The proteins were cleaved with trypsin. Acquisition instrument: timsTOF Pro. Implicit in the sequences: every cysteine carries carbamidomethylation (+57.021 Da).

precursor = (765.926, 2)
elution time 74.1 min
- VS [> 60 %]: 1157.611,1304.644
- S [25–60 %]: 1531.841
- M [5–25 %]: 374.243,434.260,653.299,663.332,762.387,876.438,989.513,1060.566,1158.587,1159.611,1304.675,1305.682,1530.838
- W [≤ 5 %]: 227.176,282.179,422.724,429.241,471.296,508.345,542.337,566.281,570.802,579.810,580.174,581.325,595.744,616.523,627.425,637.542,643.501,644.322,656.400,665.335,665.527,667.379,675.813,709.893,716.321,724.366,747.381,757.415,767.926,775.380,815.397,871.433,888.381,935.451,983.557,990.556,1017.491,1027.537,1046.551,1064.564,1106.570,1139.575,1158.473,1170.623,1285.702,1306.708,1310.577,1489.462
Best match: no reliable match
Observed mass: 1529.837 Da